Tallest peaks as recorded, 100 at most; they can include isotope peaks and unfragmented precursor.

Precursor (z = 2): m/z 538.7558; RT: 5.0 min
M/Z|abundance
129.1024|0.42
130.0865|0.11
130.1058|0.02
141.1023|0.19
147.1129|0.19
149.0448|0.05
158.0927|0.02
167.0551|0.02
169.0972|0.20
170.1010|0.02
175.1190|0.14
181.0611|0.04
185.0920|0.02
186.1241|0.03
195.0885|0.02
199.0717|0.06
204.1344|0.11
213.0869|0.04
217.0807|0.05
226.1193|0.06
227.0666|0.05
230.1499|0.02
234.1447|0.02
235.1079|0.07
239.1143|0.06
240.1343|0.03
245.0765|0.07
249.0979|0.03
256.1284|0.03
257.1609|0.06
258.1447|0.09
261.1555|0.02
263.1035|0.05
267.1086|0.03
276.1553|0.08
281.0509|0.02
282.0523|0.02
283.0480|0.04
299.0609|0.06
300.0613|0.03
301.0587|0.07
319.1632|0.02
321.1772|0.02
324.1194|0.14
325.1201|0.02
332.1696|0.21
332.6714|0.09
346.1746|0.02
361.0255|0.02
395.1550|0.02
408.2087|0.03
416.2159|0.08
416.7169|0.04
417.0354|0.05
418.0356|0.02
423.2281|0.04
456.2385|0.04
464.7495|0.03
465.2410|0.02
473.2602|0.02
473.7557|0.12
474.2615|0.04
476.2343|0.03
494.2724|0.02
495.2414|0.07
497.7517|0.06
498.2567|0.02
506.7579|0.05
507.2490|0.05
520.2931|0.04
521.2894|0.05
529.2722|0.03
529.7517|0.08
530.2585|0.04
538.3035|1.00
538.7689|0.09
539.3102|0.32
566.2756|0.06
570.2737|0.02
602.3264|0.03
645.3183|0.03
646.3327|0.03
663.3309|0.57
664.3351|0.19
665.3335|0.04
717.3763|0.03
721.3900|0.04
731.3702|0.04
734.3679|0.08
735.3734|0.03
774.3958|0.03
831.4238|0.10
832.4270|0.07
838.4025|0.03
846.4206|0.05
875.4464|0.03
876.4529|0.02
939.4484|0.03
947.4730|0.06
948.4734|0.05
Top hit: HTM[Oxidation]ALTSDGK
Probability correct: 90%
Mods: oxidation on M3
Chemical formula: C43H73N13O17S
Calculated mass: 1075.4968 Da
Backbone bonds with an ion: 6 of 9
From protein: Ultraviolet-B receptor UVR8 (UVR8, Q9FN03)
Protein positions: 287-296
Precursor neutral mass: 1075.497 Da
Annotation:
129.1024,y1-H2O
130.0865,y1-NH3
130.1058,y1-H2O 13C
147.1129,y1
186.1241,y2-H2O
204.1344,y2
239.1143,b2
319.1632,y3
506.7579,prec-CH4SO 2+
507.2490,y5
529.7517,prec-H2O 2+
530.2585,prec-H2O 2+ 13C
570.2737,b5
602.3264,y6-H2O
838.4025,y8
875.4464,y9-CH4SO
876.4529,y9-CH4SO 13C
939.4484,y9

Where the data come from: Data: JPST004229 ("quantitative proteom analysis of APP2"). Sample source (organism): Arabidopsis thaliana. Peptides were generated by digestion with trypsin. Fragmentation was carried out by HCD, with Orbitrap Exploris 480 as the instrument.